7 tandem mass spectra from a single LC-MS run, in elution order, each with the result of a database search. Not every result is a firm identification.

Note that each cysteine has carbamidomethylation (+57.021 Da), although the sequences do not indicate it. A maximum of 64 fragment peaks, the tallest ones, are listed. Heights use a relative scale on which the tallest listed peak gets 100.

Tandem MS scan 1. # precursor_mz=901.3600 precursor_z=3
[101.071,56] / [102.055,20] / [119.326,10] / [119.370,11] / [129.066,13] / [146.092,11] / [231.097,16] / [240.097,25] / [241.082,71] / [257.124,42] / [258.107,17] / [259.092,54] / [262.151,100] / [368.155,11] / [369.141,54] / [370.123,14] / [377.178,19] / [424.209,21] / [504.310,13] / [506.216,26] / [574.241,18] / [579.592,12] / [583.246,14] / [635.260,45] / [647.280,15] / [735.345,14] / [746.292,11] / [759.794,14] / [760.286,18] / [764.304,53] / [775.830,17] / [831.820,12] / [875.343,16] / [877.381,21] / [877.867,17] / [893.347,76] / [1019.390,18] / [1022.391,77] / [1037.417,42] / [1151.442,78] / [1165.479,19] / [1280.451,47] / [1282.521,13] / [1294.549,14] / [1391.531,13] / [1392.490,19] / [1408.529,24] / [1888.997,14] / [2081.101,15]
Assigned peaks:
y2+ 262.15
y3+ 377.18
y4+ 506.22
y5+ 635.26
y6+ 764.30
y7+ 893.35
y8+ 1022.39
y9+ 1151.44
y10+ 1280.45
y11+ 1408.53
b2+ 259.09
b8+ 1037.42
b9+ 1165.48
b9++ 583.25
b10++ 647.28
b12++ 775.83
y6-H2O+ 746.29
y7-H2O+ 875.34
y11-NH3+ 1391.53
y12-H2O++ 759.79
y12-NH3++ 760.29
b2-H2O+ 241.08
b3-H2O+ 369.14
b3-NH3+ 370.12
b9-H2O++ 574.24
b13-NH3++ 831.82
a1+ 102.06
a2+ 231.10
internal EQ-H2O 240.10
internal QQ 257.12
internal EQ 258.11
immonium Q 101.07
Top hit: EEQQEHQQQQQEEEEEEEDSR as its M+1 isotope 0.85
Source protein: Piezo-type mechanosensitive ion channel component 1 (PIEZO1, Q92508)
Position in protein: 739-759
Taxon: Homo sapiens
Neutral mass: 2701.058 Da (M+1 peak)

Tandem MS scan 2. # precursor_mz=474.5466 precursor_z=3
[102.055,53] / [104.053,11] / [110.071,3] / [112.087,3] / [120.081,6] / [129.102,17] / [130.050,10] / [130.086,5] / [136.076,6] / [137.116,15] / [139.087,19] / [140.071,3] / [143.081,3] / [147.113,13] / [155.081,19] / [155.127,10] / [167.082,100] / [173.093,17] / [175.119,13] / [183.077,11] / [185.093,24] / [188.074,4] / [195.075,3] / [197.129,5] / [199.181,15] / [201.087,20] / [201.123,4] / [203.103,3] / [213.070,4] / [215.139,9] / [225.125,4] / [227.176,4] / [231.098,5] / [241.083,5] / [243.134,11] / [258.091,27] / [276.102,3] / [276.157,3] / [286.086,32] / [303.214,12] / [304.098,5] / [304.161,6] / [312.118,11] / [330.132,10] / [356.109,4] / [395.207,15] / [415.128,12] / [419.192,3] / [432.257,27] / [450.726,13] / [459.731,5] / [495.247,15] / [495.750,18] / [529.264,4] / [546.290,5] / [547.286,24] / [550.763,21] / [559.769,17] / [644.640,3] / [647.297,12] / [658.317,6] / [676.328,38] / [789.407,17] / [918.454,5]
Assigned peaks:
y1+ 147.11
y2+ 303.21
y3+ 432.26
y4+ 547.29
y5+ 676.33
y6+ 789.41
y6++ 395.21
y7+ 918.45
y7++ 459.73
y8++ 495.25
y9++ 559.77
b2+ 304.10
y1-H2O+ 129.10
y1-NH3+ 130.09
y4-H2O+ 529.26
y5-H2O+ 658.32
y7-H2O++ 450.73
y9-H2O++ 550.76
b2-H2O+ 286.09
b3-H2O+ 415.13
a2+ 276.10
internal EAE-H2O 312.12
internal EAE 330.13
immonium E 102.06
immonium M 104.05
immonium R-NH3 112.09
Top hit: [+43.0058]-EMEAELEDERK 0.99
Source protein: Myosin-9 (MYH9, P35579)
Position in protein: 1593-1603
Taxon: Homo sapiens
Neutral mass: 1420.618 Da

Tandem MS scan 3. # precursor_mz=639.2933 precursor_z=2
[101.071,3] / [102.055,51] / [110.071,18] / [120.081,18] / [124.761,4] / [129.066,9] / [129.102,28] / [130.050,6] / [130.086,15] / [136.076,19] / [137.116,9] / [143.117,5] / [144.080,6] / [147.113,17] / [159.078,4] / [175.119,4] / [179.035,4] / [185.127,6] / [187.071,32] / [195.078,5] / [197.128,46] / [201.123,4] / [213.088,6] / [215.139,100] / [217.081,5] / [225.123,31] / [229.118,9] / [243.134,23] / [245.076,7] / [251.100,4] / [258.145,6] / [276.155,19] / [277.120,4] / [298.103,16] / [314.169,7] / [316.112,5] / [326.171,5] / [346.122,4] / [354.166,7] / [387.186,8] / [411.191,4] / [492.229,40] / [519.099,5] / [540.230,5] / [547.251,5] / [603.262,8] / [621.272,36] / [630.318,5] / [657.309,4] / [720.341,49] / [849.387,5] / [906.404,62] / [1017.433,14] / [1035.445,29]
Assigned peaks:
y1+ 147.11
y2+ 276.16
y4+ 492.23
y5+ 621.27
y6+ 720.34
y7+ 849.39
y8+ 906.40
y9+ 1035.45
b2+ 243.13
b6+ 657.31
y1-H2O+ 129.10
y1-NH3+ 130.09
y2-H2O+ 258.15
y3-H2O+ 387.19
y5-H2O+ 603.26
y9-H2O+ 1017.43
b2-H2O+ 225.12
b3-H2O+ 354.17
b4-H2O+ 411.19
b5-H2O+ 540.23
a1+ 102.06
a2+ 215.14
internal EG-CO 159.08
internal EG 187.07
internal EV-CO 201.12
internal ES 217.08
internal EV 229.12
internal EGE-H2O 298.10
internal EGE 316.11
internal ESE 346.12
Top hit: ELEGEVESEQ[+0.9840]K 0.99
Neutral mass: 1276.572 Da

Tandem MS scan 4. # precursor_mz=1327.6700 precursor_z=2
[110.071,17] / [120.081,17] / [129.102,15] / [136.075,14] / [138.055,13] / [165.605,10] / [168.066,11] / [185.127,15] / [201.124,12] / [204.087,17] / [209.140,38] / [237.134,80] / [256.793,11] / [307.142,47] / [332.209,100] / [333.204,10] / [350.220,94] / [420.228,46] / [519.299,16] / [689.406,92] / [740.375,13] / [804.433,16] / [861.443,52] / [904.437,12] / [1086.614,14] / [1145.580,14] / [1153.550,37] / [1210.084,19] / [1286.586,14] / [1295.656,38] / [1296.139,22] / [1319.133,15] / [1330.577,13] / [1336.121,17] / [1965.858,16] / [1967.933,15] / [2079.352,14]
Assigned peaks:
y2+ 307.14
y3+ 420.23
y4+ 519.30
y6+ 689.41
y7+ 804.43
y8+ 861.44
b2+ 237.13
b3+ 350.22
b8+ 904.44
y1-H2O+ 129.10
b3-H2O+ 332.21
a2+ 209.14
precursor-NH3++ 1319.13
immonium H 110.07
immonium F 120.08
Top hit: HVIPMNPN[+0.9840]TDDLFKAVGDGIVLCK 0.85
Source protein: Plastin-3 (PLS3, P13797)
Position in protein: 145-168
Taxon: Homo sapiens
Neutral mass: 2653.325 Da

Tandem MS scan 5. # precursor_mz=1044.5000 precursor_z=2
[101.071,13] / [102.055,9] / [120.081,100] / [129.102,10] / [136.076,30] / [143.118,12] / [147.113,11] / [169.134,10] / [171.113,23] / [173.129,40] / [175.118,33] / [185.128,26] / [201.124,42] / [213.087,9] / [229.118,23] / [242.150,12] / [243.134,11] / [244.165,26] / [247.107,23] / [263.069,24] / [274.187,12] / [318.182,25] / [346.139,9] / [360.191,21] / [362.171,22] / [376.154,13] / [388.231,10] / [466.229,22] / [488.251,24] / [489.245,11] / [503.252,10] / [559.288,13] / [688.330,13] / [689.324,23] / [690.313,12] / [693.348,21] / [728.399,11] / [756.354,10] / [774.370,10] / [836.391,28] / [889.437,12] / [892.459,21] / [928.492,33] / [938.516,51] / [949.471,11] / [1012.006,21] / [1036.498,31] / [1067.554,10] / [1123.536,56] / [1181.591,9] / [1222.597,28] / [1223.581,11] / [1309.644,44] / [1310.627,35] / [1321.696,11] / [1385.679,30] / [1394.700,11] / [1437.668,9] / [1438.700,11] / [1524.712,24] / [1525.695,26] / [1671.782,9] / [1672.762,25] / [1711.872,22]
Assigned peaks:
y1+ 175.12
y2+ 274.19
y3+ 388.23
y4+ 503.25
y6+ 689.32
y7+ 836.39
y8+ 949.47
y9+ 1036.50
y10+ 1123.54
y11+ 1222.60
y12+ 1309.64
y13+ 1437.67
y14+ 1524.71
y15+ 1671.78
b2+ 201.12
b14-H2O+ 1438.70
a2+ 173.13
internal LFG 318.18
immonium Q 101.07
immonium E 102.06
immonium F 120.08
Top hit: TVN[+0.9840]TFSQSVSSLFGEDNVR 0.65 or TVNTFSQ[+0.9840]SVSSLFGEDNVR 0.25 or TVNTFSQSVSSLFGEDNVR as its M+1 isotope 0.05
Source protein: BRI3-binding protein (BRI3BP, Q8WY22)
Position in protein: 49-67
Taxon: Homo sapiens
Neutral mass: 2086.985 Da

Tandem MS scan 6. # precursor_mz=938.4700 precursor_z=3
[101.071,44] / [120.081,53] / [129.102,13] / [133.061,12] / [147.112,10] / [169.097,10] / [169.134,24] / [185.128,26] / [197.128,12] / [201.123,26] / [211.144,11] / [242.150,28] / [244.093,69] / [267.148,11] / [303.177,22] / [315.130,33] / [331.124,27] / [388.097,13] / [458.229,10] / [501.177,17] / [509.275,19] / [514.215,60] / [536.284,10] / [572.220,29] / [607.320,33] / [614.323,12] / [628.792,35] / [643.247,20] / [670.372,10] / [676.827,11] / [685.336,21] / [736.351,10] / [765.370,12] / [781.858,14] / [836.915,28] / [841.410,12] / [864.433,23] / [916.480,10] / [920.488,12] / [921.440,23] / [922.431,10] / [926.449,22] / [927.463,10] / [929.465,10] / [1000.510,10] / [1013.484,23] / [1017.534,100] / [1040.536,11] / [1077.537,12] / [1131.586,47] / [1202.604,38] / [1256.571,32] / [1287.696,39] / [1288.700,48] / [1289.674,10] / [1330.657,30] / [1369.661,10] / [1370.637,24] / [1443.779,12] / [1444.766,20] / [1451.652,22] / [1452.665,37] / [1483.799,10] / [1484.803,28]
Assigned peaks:
y1+ 147.11
y5+ 536.28
y6+ 607.32
y7+ 736.35
y9+ 920.49
y10+ 1017.53
y10++ 509.28
y11+ 1131.59
y12+ 1202.60
y13+ 1330.66
y14+ 1443.78
b2+ 244.09
b3+ 331.12
b10+ 1013.48
b12+ 1256.57
b12++ 628.79
b13+ 1369.66
b13++ 685.34
b16++ 841.41
y1-H2O+ 129.10
y2-NH3+ 201.12
y10-NH3+ 1000.51
b13-NH3++ 676.83
internal PA 169.10
internal AL 185.13
internal QI 242.15
immonium Q 101.07
immonium F 120.08
Top hit: DQSPGKGTLEDQIIQANPALEAFGNAK as its M+1 isotope 0.85
Source protein: Myosin-7 (MYH7, P12883)
Position in protein: 208-234
Taxon: Homo sapiens
Neutral mass: 2812.388 Da (M+1 peak)

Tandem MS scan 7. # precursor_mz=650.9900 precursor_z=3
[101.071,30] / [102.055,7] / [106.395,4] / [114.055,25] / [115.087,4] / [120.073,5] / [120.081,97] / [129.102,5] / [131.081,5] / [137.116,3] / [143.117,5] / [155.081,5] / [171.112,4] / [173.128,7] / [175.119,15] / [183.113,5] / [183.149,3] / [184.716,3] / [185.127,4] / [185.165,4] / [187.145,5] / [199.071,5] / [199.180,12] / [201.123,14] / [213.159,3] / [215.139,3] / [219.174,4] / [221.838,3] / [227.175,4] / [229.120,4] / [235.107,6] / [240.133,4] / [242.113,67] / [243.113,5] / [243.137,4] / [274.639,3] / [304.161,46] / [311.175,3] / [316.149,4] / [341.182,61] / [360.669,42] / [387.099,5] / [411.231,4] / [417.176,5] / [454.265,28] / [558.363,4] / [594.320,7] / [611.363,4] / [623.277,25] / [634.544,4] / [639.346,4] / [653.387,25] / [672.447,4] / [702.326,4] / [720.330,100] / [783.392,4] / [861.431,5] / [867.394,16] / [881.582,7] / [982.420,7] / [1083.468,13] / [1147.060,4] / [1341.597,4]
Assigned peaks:
y1+ 175.12
y2+ 304.16
y5+ 623.28
y6+ 720.33
y6++ 360.67
y7+ 867.39
y8+ 982.42
y9+ 1083.47
b2+ 243.11
b5+ 611.36
y6-H2O+ 702.33
internal PG 155.08
internal TV-CO 173.13
internal TV-H2O 183.11
internal VL-CO 185.17
internal TV 201.12
internal VL 213.16
internal VTD 316.15
internal DFPG 417.18
immonium Q 101.07
immonium E 102.06
immonium F 120.08
Top hit: [+43.0058]-AQVLRGTVTDFPGFDER 0.99
Source protein: Annexin A5 (ANXA5, P08758)
Position in protein: 2-18
Taxon: Homo sapiens
Neutral mass: 1949.948 Da

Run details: The sample was sourced from Homo sapiens. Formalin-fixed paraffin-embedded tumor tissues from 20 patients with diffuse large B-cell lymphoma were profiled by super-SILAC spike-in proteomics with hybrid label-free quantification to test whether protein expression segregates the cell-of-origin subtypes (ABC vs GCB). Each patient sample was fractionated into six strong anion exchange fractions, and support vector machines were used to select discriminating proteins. Recorded for this sample: material: formalin-fixed paraffin-embedded tumor tissue; clinical group: diffuse large B-cell lymphoma; mixed: patient tumor and super-SILAC cell line standard; extract: tryptic peptides, strong anion exchange fractionation. The enzyme used for digestion was trypsin. The peptide ions were fragmented by HCD.